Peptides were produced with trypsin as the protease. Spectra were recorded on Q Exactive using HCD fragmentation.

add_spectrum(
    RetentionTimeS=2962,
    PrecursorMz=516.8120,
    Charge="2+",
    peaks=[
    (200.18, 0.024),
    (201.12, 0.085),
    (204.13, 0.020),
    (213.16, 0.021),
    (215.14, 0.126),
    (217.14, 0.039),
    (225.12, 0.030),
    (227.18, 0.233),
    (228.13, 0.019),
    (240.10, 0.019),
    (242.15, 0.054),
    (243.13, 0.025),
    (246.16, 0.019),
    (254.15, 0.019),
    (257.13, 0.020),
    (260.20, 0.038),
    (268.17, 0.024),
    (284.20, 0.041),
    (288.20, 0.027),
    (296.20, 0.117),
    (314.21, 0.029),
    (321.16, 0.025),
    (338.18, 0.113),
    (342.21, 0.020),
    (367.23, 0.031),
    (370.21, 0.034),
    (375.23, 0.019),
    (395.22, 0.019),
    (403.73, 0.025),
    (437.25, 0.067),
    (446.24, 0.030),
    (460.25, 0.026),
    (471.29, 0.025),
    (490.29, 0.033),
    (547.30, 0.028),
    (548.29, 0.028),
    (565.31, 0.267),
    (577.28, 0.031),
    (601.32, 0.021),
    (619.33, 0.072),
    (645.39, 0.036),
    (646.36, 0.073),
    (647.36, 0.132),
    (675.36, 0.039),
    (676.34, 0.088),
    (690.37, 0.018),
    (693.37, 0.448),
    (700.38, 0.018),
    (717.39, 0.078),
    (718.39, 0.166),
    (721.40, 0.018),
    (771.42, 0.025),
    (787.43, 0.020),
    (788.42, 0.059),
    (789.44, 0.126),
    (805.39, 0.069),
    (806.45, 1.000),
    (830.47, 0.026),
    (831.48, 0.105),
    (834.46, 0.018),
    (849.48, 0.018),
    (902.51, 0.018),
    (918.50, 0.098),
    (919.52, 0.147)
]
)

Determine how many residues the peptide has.
8 residues in total.

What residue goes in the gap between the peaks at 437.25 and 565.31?
The step is 128.06; glutamine (Q) has residue mass 128.06 and matches it.

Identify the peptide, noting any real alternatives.
LLIQQVYR
Confidence in the match: 99%
Other candidates: n/a

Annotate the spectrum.
338.18 (y2); 437.25 (y3); 565.31 (y4); 693.37 (y5); 806.45 (y6); 403.73 (y6^2+); 227.18 (b2); 321.16 (y2-NH3); 547.30 (y4-H2O); 548.29 (y4-NH3); 676.34 (y5-NH3); 395.22 (y6-NH3^2+); 902.51 (y7-NH3); 228.13 (int. QV); 242.15 (int. IQ); 257.13 (int. QQ); 370.21 (int. IQQ)

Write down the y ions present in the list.
y2, y3, y4, y5 and y6.

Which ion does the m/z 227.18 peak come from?
The signal at m/z 227.18 is annotated b2: the first 2 residues (LL), charge 1+.